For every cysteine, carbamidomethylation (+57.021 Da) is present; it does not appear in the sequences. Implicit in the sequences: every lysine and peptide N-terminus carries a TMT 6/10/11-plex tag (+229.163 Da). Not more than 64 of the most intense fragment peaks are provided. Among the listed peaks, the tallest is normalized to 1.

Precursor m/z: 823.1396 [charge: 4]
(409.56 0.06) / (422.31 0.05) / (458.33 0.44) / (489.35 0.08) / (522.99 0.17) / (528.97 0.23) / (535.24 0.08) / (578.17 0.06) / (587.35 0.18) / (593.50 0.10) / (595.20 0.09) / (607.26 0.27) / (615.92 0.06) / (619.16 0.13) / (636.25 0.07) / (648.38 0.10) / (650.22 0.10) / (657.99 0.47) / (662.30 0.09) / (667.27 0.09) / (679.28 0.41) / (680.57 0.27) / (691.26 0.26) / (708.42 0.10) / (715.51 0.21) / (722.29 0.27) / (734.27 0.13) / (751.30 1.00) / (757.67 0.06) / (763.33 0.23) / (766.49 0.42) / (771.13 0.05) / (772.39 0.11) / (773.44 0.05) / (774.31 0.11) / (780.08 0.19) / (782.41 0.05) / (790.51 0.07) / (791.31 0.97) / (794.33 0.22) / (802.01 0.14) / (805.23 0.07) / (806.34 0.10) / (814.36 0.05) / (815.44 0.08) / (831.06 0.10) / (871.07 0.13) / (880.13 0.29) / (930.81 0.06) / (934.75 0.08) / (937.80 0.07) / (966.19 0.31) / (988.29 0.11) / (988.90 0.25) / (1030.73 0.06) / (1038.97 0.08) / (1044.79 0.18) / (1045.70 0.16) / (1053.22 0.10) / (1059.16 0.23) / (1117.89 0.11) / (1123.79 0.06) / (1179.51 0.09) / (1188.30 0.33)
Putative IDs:
  VREEGDEEGEGDEAEDEEQRGPELK, 99%
Modifications: only the fixed ones | Formula: C128[13C]8H215N35[15N]2O57 | Calculated monoisotopic mass: 3288.5272 Da | Precursor mass error: +0.6 ppm | Bond coverage: 16 of 24 | Protein match: Transcription elongation factor SPT6 (SUPT6H, Q7KZ85) | Neutral mass: 3288.529 Da
Ion assignments: 489.35: y2; 715.51: y4; 772.39: y5; 528.97: y7(2+); 593.50: y8(2+); 657.99: y9(2+); 780.08: y11(2+); 815.44: y12(2+); 880.13: y13(2+); 937.80: y14(2+); 966.19: y15(2+); 1030.73: y16(2+); 1059.16: y17(2+); 1123.79: y18(2+); 1188.30: y19(2+); 458.33: b6(2+); 522.99: b7(2+); 615.92: b9(2+); 680.57: b10(2+); 766.49: b12(2+); 930.81: b15(2+); 988.90: b16(2+); 1053.22: b17(2+); 1117.89: b18(2+); 782.41: b5-18; 587.35: b8(2+) or y13(3+); 831.06: b13(2+) or y20(3+); 773.44: y5+i

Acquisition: Derived from Homo sapiens. Recorded for this sample: run type: fraction series; strain: Jurkat; material: cells; health: T-cell acute lymphoblastic leukemia cell line; time: 4 hours; tmt channels: vehicle (DMSO) x3, ALV1 1 µM, ALV2 1 µM; fraction: 1. Proteins were subjected to digestion with trypsin. Recorded with CID fragmentation (instrument: Orbitrap Fusion Lumos). Expect fragment mass errors of up to 0.5 m/z.